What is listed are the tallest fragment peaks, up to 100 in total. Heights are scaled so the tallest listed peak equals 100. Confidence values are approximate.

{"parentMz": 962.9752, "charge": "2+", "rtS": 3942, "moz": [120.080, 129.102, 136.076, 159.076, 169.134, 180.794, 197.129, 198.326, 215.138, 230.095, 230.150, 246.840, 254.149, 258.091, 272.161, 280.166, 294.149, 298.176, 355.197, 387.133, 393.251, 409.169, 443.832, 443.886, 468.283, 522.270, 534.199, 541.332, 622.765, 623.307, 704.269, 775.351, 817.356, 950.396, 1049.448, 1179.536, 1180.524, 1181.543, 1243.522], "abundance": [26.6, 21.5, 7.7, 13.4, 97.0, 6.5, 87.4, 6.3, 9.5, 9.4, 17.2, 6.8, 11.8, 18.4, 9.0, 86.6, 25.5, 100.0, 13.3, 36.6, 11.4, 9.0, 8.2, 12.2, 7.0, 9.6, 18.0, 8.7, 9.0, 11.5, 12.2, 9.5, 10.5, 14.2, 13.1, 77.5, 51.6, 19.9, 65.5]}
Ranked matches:
1. TGLPVTLPC[+57.0215]EFSTLDM[+15.9949]K (0.90)
Modified residues: carbamidomethylation on C9 and oxidation on M16 | Chemical formula: C84H137N19O28S2 | Calculated monoisotopic mass: 1923.9322 Da | Mass error: +1.9 ppm | Intensity explained: 30% | Bonds covered: 7 of 16 | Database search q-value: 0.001 | Residues whose order the peaks leave open: T1-G2, P4-V5, T6-L7, P8-S12, T13-L14, M16-K17
Peak assignments: imm. F (120.080) | y1-H2O (129.102) | b2 (159.076) | y2-CH4SO (230.150) | b3-H2O (254.149) | b3 (272.161) | y2 (294.149) | y3 (409.169) | b5 (468.283) | y5 (623.307) | y10-CH4SO (1179.536) | y10 (1243.522)

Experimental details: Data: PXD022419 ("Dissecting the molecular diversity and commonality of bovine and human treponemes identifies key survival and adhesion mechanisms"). The sample: material: cell pellet. The protease here was trypsin. Mass spectrometer used: Q Exactive.